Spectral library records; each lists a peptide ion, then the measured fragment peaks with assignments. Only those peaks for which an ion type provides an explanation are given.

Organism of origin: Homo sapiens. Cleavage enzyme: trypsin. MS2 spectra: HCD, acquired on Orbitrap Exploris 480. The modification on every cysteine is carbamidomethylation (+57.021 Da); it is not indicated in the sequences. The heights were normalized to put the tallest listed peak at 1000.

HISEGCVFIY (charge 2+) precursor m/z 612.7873
m/z=120.080, I=1000 (imm F);
m/z=136.075, I=106 (imm Y);
m/z=182.080, I=176 (y1);
m/z=295.164, I=136 (y2);
m/z=684.274, I=262 (b6);
m/z=783.342, I=686 (b7);
m/z=902.417, I=110 (a8);
m/z=930.408, I=587 (b8)
ID confidence: confident

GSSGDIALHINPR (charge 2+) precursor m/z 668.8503
m/z=145.060, I=75 (b2);
m/z=175.119, I=52 (y1);
m/z=214.082, I=79 (b3-H2O);
m/z=260.087, I=129 (internal SGD);
m/z=272.171, I=288 (y2);
m/z=369.187, I=50 (y3-NH3);
m/z=386.129, I=127 (b5-H2O);
m/z=386.213, I=307 (y3);
m/z=404.140, I=201 (b5);
m/z=410.742, I=85 (y7²⁺);
m/z=467.283, I=216 (y8²⁺);
m/z=489.229, I=109 (a6);
m/z=499.212, I=79 (b6-H2O);
m/z=499.297, I=361 (y4);
m/z=517.225, I=109 (b6);
m/z=524.795, I=55 (y9²⁺);
m/z=553.311, I=134 (y10²⁺);
m/z=570.249, I=85 (b7-H2O);
m/z=596.823, I=235 (y11²⁺);
m/z=636.354, I=965 (y5);
m/z=640.339, I=87 (y12²⁺);
m/z=659.845, I=185 (precursor-H2O²⁺);
m/z=683.330, I=52 (b8-H2O);
m/z=701.341, I=68 (b8);
m/z=749.439, I=601 (y6);
m/z=820.476, I=1000 (y7);
m/z=838.400, I=155 (b9);
m/z=933.560, I=218 (y8);
m/z=951.486, I=123 (b10);
m/z=1048.585, I=95 (y9);
m/z=1065.531, I=122 (b11);
m/z=1105.605, I=124 (y10);
m/z=1192.645, I=71 (y11)
ID confidence: confident